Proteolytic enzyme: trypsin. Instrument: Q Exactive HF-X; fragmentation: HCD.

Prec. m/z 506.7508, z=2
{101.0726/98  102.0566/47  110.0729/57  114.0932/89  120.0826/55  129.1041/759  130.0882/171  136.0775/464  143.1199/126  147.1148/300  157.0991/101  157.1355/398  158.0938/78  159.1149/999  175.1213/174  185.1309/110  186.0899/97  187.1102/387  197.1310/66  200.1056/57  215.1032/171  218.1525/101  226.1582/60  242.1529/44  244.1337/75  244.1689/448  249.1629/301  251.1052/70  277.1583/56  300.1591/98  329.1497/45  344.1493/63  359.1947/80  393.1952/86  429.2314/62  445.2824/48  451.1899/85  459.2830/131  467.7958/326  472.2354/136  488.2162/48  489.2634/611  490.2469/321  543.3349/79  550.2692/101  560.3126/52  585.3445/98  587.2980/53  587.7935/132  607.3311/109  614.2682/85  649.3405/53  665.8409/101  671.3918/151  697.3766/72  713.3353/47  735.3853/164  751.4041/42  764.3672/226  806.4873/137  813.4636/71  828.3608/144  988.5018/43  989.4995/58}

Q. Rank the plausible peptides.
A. AIDVYEM[+15.9949]R
ID confidence: confident, 99%
Competing matches: none

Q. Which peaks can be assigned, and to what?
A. 102.0566 -> E immonium; 136.0775 -> Y immonium; 157.1355 -> a2; 158.0938 -> y1-NH3; 175.1213 -> y1; 185.1309 -> b2; 300.1591 -> b3; 550.2692 -> y4-CH4SO; 614.2682 -> y4; 649.3405 -> y5-CH4SO; 713.3353 -> y5; 764.3672 -> y6-CH4SO; 828.3608 -> y6
Looks chimeric with: SVGVGQYQHDLNAK, charge 3, m/z 505.93; its peaks: 147.1148 -> y1; 187.1102 -> b2; 218.1525 -> y2; 244.1337 -> b3; 445.2824 -> y4; 560.3126 -> y5; 988.5018 -> y8